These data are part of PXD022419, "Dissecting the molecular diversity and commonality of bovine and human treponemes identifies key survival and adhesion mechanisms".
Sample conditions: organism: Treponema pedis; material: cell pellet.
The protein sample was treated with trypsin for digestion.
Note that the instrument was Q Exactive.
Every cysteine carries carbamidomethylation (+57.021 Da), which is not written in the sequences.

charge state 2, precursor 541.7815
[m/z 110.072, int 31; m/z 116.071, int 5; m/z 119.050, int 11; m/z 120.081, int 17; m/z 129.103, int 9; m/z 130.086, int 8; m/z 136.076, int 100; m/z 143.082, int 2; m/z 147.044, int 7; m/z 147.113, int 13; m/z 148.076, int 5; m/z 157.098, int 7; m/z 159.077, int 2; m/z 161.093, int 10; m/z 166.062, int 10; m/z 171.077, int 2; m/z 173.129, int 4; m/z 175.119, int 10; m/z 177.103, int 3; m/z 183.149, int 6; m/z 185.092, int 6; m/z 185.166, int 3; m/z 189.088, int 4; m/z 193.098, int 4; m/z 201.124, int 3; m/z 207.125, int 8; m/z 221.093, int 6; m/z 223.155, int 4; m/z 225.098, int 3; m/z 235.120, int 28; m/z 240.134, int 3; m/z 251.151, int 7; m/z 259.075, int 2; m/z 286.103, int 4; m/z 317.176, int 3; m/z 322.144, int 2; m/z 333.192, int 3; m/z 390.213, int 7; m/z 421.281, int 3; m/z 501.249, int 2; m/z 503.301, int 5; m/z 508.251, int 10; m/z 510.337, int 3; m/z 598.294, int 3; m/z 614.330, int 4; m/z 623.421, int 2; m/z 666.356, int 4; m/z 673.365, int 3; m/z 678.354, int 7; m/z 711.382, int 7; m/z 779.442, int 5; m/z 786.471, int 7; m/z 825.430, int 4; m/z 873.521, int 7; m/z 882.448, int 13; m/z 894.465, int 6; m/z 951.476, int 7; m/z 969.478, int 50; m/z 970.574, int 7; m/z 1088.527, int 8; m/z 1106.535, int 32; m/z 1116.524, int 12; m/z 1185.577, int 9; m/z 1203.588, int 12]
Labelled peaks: y1 at 147.113 | y2 at 333.192 | y3 at 390.213 | y4 at 503.301 | y5 at 666.356 | y6 at 779.442 | y7 at 894.465 | b2 at 189.088 | y1-18 at 129.103 | y1-17 at 130.086 | b2-18 at 171.077 | b3-18 at 286.103 | a2 at 161.093 | Imm-Y at 136.076
Candidate peptides: {"TSDLYLGWK": 0.99}
Modified residues: none | Share of listed intensity explained: 30% | Source protein: Rhodanese domain-containing protein (TPE_1769, S6A0L5) | Residues: 58-66 | Precursor neutral mass: 1081.548 Da | Stretches of unproven order: T1-S2
Looks chimeric with: LPSYLHLIK, 2+, precursor 542.33. Ions: y4 at 510.337 | y5 at 623.421 | b6 at 711.382 | y7 at 873.521 | y8 at 970.574